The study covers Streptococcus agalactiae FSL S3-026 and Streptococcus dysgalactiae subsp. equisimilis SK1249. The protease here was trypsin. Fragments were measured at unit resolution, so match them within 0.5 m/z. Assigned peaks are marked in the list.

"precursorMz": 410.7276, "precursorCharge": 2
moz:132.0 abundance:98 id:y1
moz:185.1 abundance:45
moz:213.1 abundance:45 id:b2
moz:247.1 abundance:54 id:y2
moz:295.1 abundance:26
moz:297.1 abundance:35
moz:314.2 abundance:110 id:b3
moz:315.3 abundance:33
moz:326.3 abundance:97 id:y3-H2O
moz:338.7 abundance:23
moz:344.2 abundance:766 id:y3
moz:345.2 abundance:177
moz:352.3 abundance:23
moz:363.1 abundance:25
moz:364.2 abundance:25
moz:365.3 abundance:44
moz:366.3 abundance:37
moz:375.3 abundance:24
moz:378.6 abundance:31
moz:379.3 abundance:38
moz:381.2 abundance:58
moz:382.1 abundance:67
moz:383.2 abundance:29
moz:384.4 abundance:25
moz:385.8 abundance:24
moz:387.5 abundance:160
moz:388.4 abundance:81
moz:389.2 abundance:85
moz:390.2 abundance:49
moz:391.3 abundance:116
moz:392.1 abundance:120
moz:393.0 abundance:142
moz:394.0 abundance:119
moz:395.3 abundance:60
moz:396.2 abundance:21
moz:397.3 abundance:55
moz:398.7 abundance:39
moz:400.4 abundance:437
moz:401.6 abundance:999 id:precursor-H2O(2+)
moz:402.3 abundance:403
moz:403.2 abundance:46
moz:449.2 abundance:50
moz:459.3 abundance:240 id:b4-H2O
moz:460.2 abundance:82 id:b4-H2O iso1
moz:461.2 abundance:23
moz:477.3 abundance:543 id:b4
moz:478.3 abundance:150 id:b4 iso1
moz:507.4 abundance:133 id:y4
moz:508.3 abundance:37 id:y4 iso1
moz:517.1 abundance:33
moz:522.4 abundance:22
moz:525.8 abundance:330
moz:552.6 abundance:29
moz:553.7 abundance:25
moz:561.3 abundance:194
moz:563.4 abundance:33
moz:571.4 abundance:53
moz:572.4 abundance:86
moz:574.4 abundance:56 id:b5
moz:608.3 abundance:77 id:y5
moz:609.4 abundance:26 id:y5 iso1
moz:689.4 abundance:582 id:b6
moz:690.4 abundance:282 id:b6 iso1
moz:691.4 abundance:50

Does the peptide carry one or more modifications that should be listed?
Modifications to report: none.

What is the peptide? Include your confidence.
VLTYPDL
Assignment confidence: secure, 98%

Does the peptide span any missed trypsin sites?
Missed cleavages: none.